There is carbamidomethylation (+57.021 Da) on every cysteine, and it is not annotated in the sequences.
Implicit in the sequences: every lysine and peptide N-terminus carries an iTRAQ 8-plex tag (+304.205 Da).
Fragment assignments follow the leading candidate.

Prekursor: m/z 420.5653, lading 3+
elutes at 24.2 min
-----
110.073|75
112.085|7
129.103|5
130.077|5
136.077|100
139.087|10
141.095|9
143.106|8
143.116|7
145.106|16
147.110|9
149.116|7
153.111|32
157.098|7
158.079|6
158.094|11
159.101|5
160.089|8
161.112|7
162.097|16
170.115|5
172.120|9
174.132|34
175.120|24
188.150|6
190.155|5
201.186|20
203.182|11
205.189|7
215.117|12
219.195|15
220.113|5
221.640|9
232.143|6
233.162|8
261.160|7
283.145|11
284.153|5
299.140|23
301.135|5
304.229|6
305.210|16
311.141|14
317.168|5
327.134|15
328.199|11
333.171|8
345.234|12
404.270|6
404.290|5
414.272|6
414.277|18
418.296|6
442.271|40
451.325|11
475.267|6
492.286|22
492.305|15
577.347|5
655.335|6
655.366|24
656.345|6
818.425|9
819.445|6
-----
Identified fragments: immonium H = 110.073; immonium Y = 136.077; y1-NH3 = 158.094; y1 = 175.120; y2-NH3 = 215.117; b1^2 = 221.640; y2 = 232.143; internal-FL = 261.160; internal-YF-CO = 283.145; internal-YY-CO = 299.140; internal-YF = 311.141; internal-YY = 327.134; y3-NH3 = 328.199; a1 = 414.277; b1 = 442.271; y4-NH3 = 475.267; y4 = 492.286; a2 = 577.347; y5 = 655.366; y6 = 818.425
Assignment: HYYFLGR (confidence 0.95)
Chemical formula: C54[13C]7H86N15[15N]O13; Theoretical neutral mass: 1258.6765 Da; Matched intensity: 52%; Protein: HECT-type E3 ubiquitin transferase (UBE3C, A0ABI7VQD5); Position in protein: 818-824; Taxon: Felis catus

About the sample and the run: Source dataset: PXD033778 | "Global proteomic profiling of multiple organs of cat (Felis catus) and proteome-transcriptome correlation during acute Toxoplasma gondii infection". Sampled organism(s): Felis catus. Experimental condition: time: 7 days post-infection. The sample was digested using trypsin. Spectra were acquired on TripleTOF 5600.